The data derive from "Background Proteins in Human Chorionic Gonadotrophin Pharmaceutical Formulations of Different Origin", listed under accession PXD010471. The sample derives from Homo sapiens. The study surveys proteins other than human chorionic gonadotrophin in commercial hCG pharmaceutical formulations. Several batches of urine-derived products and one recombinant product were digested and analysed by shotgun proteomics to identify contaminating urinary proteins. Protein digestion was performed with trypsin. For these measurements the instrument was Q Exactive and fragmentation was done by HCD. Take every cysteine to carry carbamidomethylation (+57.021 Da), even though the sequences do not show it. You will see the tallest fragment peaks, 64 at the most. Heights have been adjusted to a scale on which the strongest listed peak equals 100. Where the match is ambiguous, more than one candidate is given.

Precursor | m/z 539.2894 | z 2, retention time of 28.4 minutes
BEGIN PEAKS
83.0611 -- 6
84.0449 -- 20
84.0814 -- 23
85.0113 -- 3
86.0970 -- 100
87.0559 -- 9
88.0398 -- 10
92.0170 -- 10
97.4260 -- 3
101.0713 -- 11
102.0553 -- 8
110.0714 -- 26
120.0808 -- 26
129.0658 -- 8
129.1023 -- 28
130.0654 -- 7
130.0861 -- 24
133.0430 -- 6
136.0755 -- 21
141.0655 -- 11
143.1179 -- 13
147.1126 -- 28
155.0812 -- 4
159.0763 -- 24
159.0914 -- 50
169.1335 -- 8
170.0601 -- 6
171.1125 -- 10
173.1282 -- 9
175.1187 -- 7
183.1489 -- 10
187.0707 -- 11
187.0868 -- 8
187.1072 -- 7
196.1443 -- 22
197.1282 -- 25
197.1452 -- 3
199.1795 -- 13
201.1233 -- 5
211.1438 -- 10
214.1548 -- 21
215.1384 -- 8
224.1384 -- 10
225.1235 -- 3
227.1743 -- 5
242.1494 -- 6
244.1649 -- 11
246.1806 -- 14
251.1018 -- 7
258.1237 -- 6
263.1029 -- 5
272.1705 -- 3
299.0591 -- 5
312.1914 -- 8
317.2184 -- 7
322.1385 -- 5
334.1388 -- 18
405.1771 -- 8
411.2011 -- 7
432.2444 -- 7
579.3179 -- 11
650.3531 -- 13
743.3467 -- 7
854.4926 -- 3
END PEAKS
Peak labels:
- y1+ +K, 147.11
- y2+ +V, 246.18
- y3+ +A, 317.22
- y4+ +D, 432.24
- y5+ +F, 579.32
- y6+ +A, 650.35
- b2+ +QL, 242.15
- y1-H2O+, 129.10
- y1-NH3+, 130.09
- b2-H2O+, 224.14
- b2-NH3+, 225.12
- b3-NH3+, 411.20
- b6-H2O+, 743.35
- a1+, 101.07
- a2+, 214.15
- int AV-CO, 143.12
- int DA-CO, 159.08
- int AV, 171.11
- int DA, 187.07
- int WA, 258.12
- int FD, 263.10
- int AFD, 334.14
- int AFDA, 405.18
- imm Q-NH3, 84.04
- imm K-NH3, 84.08
- imm L/I, 86.10
- imm D, 88.04
- imm F, 120.08
- imm W, 159.09
Best candidate: QLWAFDAVK
Confidence: confident
Other candidates: none close
Modified residues: none
Calculated mass: 1076.5655 Da
Backbone bonds with an ion: 7 of 8
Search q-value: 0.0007
Species: Homo sapiens
Peptide ends: one end was not made by the enzyme
Order not shown by the fragments: Q1-L2